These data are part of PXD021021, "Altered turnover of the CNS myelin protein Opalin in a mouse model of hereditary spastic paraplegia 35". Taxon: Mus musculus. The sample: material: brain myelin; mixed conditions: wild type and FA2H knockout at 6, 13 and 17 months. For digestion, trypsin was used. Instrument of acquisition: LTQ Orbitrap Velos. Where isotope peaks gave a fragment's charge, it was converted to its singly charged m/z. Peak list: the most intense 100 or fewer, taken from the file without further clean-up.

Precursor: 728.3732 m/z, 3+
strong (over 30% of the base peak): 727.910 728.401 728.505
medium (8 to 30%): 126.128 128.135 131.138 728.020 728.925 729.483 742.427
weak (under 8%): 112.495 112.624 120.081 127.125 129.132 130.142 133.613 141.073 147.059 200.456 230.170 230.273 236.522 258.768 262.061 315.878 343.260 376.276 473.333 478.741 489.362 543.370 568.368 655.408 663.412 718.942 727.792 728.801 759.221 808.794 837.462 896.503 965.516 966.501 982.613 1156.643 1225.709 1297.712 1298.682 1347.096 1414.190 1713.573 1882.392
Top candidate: [TMT6plex]-AGPLSSPGC[Propionamide]FEC[Propionamide]C[Propionamide]IK[TMT6plex]
How sure: 0.99
Close rivals: n/a
Mods: a TMT 6/10/11-plex tag on the N-terminus, propionamide on C9, propionamide on C12, propionamide on C13 and a TMT 6/10/11-plex tag on K15
Chemical formula: C89[13C]8H157N21[15N]2O27S3
Precursor mass error: -0.6 ppm
Intensity explained: 27%
Bond coverage: 9 of 14
Taxon: Mus musculus
Neutral mass: 2182.098 Da
Order taken from the database: A1-L4, P7-G8, C9-F10
Fragment annotation:
- 376.276: y1
- 489.362: y2
- 663.412: y3
- 837.462: y4
- 966.501: y5
- 568.368: b4
- 655.408: b5
- 742.427: b6
- 896.503: b8
- 120.081: Imm-F
- 230.170: tag ion
- 126.128: tag reporter
- 127.125: tag reporter
- 128.135: tag reporter
- 129.132: tag reporter
- 130.142: tag reporter
- 131.138: tag reporter